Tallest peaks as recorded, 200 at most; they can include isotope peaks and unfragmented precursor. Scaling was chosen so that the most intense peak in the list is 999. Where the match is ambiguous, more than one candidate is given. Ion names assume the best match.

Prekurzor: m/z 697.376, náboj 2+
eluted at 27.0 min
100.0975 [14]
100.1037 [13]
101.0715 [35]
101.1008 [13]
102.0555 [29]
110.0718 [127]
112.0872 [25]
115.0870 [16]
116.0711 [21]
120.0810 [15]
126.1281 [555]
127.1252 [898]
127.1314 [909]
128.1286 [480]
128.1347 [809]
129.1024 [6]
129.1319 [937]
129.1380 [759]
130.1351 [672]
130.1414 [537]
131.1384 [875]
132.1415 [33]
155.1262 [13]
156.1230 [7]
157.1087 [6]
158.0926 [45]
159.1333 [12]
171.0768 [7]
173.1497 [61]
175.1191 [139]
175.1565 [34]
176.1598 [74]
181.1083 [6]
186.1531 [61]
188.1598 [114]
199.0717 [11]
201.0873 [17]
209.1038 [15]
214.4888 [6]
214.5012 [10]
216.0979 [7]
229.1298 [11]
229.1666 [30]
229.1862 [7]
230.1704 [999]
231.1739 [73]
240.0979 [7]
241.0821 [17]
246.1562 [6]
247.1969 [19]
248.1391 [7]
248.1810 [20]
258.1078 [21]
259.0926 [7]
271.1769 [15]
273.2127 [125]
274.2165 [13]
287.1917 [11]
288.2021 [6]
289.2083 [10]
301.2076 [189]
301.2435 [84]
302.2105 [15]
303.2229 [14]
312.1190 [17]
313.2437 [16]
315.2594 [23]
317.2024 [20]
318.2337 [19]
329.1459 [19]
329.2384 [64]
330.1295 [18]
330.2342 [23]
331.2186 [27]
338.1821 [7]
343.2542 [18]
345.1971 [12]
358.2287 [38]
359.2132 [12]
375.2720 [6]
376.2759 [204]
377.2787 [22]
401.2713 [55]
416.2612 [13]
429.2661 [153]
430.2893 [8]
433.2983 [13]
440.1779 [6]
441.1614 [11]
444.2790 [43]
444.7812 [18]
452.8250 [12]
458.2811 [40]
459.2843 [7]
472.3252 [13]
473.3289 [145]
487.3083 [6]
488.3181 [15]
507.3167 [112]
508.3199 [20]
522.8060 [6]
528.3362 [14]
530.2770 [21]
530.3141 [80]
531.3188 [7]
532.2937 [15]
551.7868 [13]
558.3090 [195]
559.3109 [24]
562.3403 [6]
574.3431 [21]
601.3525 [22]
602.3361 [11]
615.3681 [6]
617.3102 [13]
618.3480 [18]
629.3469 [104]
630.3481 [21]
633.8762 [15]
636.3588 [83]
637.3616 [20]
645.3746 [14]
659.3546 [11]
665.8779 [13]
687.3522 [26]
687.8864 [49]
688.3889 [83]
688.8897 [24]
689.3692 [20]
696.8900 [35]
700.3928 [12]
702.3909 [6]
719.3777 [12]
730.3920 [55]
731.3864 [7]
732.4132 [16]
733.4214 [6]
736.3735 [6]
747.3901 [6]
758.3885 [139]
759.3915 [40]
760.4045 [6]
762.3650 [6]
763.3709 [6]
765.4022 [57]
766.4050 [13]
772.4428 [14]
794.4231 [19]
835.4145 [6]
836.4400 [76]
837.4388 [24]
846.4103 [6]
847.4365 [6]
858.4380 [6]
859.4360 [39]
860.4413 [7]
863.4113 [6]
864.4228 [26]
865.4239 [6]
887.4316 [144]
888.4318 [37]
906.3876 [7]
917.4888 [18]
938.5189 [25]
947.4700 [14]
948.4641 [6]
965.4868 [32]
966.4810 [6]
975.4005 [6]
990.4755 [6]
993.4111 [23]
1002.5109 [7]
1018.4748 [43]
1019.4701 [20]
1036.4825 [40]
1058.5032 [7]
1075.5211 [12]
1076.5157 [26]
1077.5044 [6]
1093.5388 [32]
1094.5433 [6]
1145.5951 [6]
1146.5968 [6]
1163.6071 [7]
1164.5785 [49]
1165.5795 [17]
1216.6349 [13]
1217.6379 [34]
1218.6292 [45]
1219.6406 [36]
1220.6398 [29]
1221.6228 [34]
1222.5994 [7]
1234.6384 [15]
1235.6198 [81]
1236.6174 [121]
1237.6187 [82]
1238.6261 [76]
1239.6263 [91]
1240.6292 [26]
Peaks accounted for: 376.2759 is y1 +K(tmt), 507.3167 is y2 +M, 636.3588 is y3 +E, 765.4022 is y4 +E, 836.4400 is y5 +A, 965.4868 is y6 +E, 1093.5388 is y7 +Q, 301.2076 is b1 +(tmt)-A, 429.2661 is b2 +Q, 558.3090 is b3 +E, 629.3469 is b4 +A, 758.3885 is b5 +E, 887.4316 is b6 +E, 1018.4748 is b7 +M, 618.3480 is y3-H2O, 747.3901 is y4-H2O, 947.4700 is y6-H2O, 1075.5211 is y7-H2O, 1076.5157 is y7-NH3, 273.2127 is a1, 401.2713 is a2, 530.3141 is a3, 601.3525 is a4, 730.3920 is a5, 859.4360 is a6, 990.4755 is a7, 312.1190 is int(EAE-H2O), 329.1459 is int(QEA), 330.1295 is int(EAE), 101.0715 is Imm-Q, 102.0555 is Imm-E, 230.1704 is tag ion, 126.1281 is tag reporter, 127.1252 is tag reporter, 127.1314 is tag reporter, 128.1286 is tag reporter, 128.1347 is tag reporter, 129.1319 is tag reporter, 129.1380 is tag reporter, 130.1351 is tag reporter, 130.1414 is tag reporter, 131.1384 is tag reporter, 132.1415 is tag reporter 13C, 231.1739 is tag ion 13C, 274.2165 is a1 13C, 302.2105 is b1 13C, 377.2787 is y1 13C, 508.3199 is y2 13C, 531.3188 is a3 13C, 559.3109 is b3 13C, 630.3481 is b4 13C, 637.3616 is y3 13C, 759.3915 is b5 13C, 766.4050 is y4 13C, 837.4388 is y5 13C, 860.4413 is a6 13C, 888.4318 is b6 13C, 1019.4701 is b7 13C, 1094.5433 is y7 13C
Call: (tmt)-AQEAEEMK(tmt) (very strong, 99%)
Modified residues: a TMT 6/10/11-plex tag on the N-terminus and a TMT 6/10/11-plex tag on K8
Chemical formula: C53[13C]8H102N12[15N]2O20S
Explained intensity: 77%
Protein match: Torsin-1A-interacting protein 1 (Tor1aip1, Q921T2)
Position in protein: 116-123
Protein's organism: Mus musculus
Observed mass: 1392.737 Da
Order not shown by the fragments: none

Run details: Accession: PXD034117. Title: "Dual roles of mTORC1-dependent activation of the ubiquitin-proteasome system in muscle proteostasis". Organism of origin: Mus musculus. Recorded for this sample: material: skeletal muscle. Digest: trypsin. Instrument for these spectra: Q Exactive HF.